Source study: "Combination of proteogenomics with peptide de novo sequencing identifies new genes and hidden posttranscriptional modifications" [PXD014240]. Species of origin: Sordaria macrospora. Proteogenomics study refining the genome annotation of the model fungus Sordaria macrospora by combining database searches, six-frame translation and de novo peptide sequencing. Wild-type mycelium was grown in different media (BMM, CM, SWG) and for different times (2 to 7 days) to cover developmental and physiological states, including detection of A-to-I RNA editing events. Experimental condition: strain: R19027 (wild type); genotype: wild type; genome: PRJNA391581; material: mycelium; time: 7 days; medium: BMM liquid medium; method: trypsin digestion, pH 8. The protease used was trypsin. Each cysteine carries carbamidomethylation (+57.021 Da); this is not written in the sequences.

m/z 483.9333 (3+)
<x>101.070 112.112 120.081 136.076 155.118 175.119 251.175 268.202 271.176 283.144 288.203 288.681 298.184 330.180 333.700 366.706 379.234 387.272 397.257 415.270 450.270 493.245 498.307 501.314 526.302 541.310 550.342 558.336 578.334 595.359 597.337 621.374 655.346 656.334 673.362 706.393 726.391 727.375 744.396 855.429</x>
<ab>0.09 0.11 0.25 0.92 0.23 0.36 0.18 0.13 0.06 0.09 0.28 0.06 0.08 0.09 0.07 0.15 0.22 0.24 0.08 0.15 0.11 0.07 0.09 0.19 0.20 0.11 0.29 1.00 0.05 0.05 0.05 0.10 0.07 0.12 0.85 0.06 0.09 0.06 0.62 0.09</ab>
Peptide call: [+26.0157]-IKFYQADGNVLR (probable, 85%)
Modified residues: an acetaldehyde adduct on the N-terminus; Calculated monoisotopic mass: 1448.7776 Da; Precursor error: +0.3 ppm; Bond coverage: 10 of 11; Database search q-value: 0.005; From protein: Fruit body lectin homologue (tap1, Q50IV4); Stretches of unproven order: I1-K2
Identified fragments:
101.070  imm Q
112.112  a1
120.081  imm F
136.076  imm Y
175.119  y1
251.175  b2-NH3
268.202  b2
271.176  y2-NH3
288.203  y2
387.272  y3
397.257  b3-H2O
415.270  b3
501.314  y4
541.310  y5-NH3
550.342  a4
558.336  y5
578.334  b4
655.346  y6-H2O
656.334  y6-NH3
673.362  y6
706.393  b5
726.391  y7-H2O
727.375  y7-NH3
744.396  y7
855.429  y8-NH3